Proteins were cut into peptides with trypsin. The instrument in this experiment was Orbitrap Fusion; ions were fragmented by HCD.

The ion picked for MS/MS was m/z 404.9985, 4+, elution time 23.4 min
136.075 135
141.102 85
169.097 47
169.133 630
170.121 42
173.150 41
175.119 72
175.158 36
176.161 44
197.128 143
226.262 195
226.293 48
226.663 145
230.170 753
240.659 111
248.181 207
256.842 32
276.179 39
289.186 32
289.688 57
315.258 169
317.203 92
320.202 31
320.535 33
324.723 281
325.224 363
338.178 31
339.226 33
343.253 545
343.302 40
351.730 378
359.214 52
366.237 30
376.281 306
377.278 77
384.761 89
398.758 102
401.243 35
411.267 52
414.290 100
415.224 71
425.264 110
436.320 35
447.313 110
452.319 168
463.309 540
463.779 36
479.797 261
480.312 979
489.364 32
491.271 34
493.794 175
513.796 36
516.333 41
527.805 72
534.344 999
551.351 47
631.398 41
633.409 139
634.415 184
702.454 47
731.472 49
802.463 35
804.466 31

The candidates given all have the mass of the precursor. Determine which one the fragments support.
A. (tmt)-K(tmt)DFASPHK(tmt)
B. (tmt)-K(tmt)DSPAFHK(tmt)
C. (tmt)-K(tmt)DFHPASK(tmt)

(tmt)-K(tmt)DFHPASK(tmt) (C). In terms of matched b and y ions, the counts are 4 for A, 3 for B and 7 for C.

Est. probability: 99%
Peak labels: y2 at 463.309; y3 at 534.344; y4 at 631.398; b2 at 702.454; b2 2+ at 351.730; b3 2+ at 425.264; b4 2+ at 493.794; y3-H2O at 516.333; intact tag at 230.170